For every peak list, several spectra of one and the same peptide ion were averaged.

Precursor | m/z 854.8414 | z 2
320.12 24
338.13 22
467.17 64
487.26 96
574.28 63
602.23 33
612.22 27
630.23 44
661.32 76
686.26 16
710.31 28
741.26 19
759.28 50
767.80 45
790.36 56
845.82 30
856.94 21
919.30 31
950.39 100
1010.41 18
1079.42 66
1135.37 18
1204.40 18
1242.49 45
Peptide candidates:
- SSYEYEC(+57.02)ESSPTNR	very strong
Modified residues: carbamidomethylation on C7 | Monoisotopic mass: 1707.6682 Da | Stretches of unproven order: P11-R14
Fragment matches: b3-H2O at 320.12; b3 at 338.13; b4 at 467.17; y4 at 487.26; y5 at 574.28; a5 at 602.23; b5-H2O at 612.22; b5 at 630.23; y6 at 661.32; y11++ at 686.26; b6-H2O at 741.26; b6 at 759.28; y12++ at 767.80; y7 at 790.36; prec-H2O++ at 845.82; b7 at 919.30; y8 at 950.39; y9 at 1079.42; b9 at 1135.37; b10-H2O at 1204.40; y10 at 1242.49

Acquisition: Organism of origin: Zea mays. The technique used to fragment the peptides was CID.